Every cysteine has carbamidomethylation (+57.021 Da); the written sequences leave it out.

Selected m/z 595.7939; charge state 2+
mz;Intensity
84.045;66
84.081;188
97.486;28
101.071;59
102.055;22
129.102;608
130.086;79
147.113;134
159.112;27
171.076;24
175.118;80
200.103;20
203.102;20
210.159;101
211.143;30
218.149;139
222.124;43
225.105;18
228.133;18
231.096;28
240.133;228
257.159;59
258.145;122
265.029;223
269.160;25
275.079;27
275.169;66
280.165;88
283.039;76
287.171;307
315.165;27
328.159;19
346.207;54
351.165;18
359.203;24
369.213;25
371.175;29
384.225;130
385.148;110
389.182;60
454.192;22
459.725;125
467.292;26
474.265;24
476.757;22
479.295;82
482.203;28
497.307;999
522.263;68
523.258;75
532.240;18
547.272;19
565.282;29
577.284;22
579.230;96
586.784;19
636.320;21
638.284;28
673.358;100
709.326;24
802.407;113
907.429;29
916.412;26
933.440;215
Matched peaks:
147.113	y1 +K
275.169	y2 +Q
346.207	y3 +A
474.265	y4 +Q
673.358	y6 +AQ
802.407	y7 +E
933.440	y8 +M
258.145	b2 +EK
389.182	b3 +M
916.412	b8
129.102	y1-H2O
130.086	y1-NH3
257.159	y2-H2O
522.263	y9-H2O 2+
240.133	b2-H2O
371.175	b3-H2O
102.055	a1
586.784	parent-H2O 2+
328.159	int AQQ
84.045	imm. E-H2O
84.081	imm. K-NH3
101.071	imm. Q
Assignment: EKMEAQQAQK, confident
PTMs: none; Molecular formula: C48H83N15O18S; Calculated mass: 1189.5761 Da; Intensity explained: 42%; Bond coverage: 7 of 9; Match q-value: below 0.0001; Observed mass: 1189.573 Da; Residues the ladder does not order: E1-K2, A5-Q6

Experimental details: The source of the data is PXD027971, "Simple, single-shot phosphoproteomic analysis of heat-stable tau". The study covers Macaca mulatta and Rattus norvegicus. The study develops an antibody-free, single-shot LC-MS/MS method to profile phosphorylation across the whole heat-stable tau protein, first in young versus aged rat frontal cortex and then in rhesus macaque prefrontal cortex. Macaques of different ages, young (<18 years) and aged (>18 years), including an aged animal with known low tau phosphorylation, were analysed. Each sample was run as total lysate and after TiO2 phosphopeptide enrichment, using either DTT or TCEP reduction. Conditions of this sample: material: dorsolateral prefrontal cortex; time: 25.3 years of age; age group: aged; extract: heat-stable fraction, total lysate (unenriched). enzyme=trypsin. Run on Q Exactive.